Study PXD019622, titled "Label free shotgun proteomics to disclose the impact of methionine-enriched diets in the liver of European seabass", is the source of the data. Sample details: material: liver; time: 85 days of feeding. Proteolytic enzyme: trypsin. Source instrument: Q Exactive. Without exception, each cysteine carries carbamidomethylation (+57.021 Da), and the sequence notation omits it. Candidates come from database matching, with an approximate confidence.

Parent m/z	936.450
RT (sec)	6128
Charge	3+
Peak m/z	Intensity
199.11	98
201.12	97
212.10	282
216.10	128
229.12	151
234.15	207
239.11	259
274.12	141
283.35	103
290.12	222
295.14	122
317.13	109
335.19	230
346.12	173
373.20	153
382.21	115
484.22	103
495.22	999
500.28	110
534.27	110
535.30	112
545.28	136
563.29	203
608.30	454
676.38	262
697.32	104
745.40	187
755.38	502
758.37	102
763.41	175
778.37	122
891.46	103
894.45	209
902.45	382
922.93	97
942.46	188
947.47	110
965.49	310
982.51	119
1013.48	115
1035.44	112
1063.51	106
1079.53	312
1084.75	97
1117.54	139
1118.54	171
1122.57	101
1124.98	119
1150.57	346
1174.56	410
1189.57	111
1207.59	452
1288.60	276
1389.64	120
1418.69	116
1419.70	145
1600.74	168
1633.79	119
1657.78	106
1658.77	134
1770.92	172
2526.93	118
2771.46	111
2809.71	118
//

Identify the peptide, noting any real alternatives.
{"HTGPGILSMANAGPNTNGSQFFICTSK": "99%"}

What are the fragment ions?
201.12 internal-LS
212.10 internal-PN
216.10 internal-NT
234.15 y2
239.11 b2
274.12 internal-IC
290.12 internal-SMA
317.13 internal-MAN
335.19 y3
373.20 b8-H2O²⁺
382.21 b8²⁺
484.22 internal-PNTNG
495.22 y4
535.30 a6
545.28 b6-H2O
563.29 b6
608.30 y5
676.38 b7
745.40 b8-H2O
755.38 y6
763.41 b8
894.45 b9
902.45 y7
947.47 b10-H2O
965.49 b10
1013.48 y8-NH3
1079.53 b11
1117.54 y9
1118.54 y9 13C
1122.57 a12
1150.57 b12
1174.56 y10
1189.57 b13-H2O
1207.59 b13
1288.60 y11
1389.64 y12
1418.69 b15
1419.70 b15 13C
1600.74 y14
1633.79 b17
1657.78 y15

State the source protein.
Peptidyl-prolyl cis-trans isomerase (LOC127373105, A0A8C4HRW5), residues 122 to 148 (not unique: other genes encoding it, 1).